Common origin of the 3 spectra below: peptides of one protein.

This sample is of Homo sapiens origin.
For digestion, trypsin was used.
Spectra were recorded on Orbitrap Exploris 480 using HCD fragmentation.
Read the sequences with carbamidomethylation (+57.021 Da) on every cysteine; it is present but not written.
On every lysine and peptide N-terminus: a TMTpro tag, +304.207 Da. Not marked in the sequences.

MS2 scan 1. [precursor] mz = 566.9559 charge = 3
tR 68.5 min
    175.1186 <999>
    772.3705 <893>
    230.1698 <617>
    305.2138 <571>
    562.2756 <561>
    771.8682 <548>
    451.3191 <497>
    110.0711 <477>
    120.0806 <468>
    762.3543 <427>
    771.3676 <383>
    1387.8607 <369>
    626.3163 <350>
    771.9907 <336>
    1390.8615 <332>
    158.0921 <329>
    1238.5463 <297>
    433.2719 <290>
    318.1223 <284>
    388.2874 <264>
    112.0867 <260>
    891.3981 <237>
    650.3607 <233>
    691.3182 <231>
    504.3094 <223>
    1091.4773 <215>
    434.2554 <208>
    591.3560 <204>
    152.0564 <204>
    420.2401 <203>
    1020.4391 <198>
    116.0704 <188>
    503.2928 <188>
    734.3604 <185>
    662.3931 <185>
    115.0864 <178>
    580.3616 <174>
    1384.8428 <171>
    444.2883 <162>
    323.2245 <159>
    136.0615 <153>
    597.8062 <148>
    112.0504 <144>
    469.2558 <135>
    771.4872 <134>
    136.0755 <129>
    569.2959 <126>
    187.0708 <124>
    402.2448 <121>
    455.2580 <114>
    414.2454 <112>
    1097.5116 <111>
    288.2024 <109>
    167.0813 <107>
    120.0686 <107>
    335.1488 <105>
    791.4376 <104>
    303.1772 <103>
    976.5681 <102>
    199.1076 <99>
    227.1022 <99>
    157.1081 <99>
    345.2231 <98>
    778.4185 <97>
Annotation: 175.1186 y1+, 335.1488 y2+, 562.2756 y5+, 691.3182 y6+, 762.3543 y7+, 891.3981 y8+, 1020.4391 y9+, 1091.4773 y10+, 1238.5463 y11+, 469.2558 b5++, 569.2959 b7++, 597.8062 b8++, 626.3163 b9++, 157.1081 y1-H2O+, 158.0921 y1-NH3+, 318.1223 y2-NH3+, 591.3560 b2-NH3+, 662.3931 b3-NH3+, 791.4376 b4-NH3+, 112.0867 imm(R-NH3), 120.0806 imm(F), 305.2138 intact tag
Putative peptide: RFAEEAEGGLCR
Chance of being right: 0.99

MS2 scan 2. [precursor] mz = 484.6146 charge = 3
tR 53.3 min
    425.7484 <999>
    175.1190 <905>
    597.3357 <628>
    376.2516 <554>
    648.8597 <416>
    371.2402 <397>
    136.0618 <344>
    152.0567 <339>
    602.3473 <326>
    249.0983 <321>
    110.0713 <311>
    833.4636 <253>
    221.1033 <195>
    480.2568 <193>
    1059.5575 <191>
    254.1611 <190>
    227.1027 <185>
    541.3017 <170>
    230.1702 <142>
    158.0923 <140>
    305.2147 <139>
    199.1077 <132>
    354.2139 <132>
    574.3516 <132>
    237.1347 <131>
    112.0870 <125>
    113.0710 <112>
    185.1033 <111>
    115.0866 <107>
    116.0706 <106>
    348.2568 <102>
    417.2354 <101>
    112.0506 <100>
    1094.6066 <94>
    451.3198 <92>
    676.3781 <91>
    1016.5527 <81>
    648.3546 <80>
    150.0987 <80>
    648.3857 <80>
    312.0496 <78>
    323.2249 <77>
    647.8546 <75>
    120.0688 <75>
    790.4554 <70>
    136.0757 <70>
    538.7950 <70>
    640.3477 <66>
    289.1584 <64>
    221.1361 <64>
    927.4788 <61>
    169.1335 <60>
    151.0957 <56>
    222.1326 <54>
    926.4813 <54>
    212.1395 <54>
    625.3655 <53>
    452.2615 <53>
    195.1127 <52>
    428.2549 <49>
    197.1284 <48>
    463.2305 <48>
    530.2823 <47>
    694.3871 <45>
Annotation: 175.1190 y1+, 371.2402 y3+, 597.3357 y5+, 425.7484 y7++, 538.7950 y9++, 376.2516 b1+, 602.3473 b3+, 428.2549 b5++, 541.3017 b7++, 158.0923 y1-NH3+, 354.2139 y3-NH3+, 833.4636 y7-NH3+, 417.2354 y7-NH3++, 1059.5575 y9-NH3+, 530.2823 y9-NH3++, 348.2568 a1+, 574.3516 a3+, 169.1335 PV-CO internal, 197.1284 PV internal, 199.1077 PE-CO internal, 227.1027 PE internal, 254.1611 PR internal, 480.2568 PEPR internal, 676.3781 PRPEPV internal, 112.0870 imm(R-NH3), 305.2147 intact tag
Putative peptide: APEPRPEPVR
Chance of being right: 0.99

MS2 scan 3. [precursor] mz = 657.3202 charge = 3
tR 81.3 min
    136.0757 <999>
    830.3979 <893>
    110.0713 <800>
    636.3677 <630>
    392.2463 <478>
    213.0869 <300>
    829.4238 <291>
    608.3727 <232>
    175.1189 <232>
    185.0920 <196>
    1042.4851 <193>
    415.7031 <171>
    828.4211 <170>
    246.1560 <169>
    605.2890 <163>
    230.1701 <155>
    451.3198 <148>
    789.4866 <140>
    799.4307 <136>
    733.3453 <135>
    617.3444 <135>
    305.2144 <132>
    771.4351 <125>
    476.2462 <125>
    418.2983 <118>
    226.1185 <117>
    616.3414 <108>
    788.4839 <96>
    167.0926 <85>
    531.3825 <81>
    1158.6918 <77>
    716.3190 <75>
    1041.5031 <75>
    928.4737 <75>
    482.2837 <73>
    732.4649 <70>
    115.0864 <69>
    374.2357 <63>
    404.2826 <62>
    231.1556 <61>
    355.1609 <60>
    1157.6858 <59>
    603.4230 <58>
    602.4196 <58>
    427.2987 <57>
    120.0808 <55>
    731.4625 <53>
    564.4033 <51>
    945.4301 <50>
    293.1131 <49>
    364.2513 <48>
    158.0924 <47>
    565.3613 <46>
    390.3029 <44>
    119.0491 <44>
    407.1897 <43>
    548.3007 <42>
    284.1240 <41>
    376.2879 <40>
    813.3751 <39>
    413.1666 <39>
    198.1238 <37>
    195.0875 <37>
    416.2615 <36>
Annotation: 175.1189 y1+, 246.1560 y2+, 476.2462 y4+, 605.2890 y5+, 733.3453 y6+, 830.3979 y7+, 415.7031 y7++, 945.4301 y8+, 1042.4851 y9+, 392.2463 b1+, 636.3677 b3+, 799.4307 b4+, 928.4737 b5+, 158.0924 y1-NH3+, 716.3190 y6-NH3+, 813.3751 y7-NH3+, 407.1897 y7-NH3++, 364.2513 a1+, 608.3727 a3+, 771.4351 a4+, 185.0920 PD-CO internal, 198.1238 PQ-CO internal, 213.0869 PD internal, 226.1185 PQ internal, 293.1131 YE internal, 355.1609 PQE internal, 120.0808 imm(F), 136.0757 imm(Y), 305.2144 intact tag
Putative peptide: SPFYEPDPQETEAR
Chance of being right: 0.99

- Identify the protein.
  Striated muscle preferentially expressed protein kinase (SPEG, Q15772).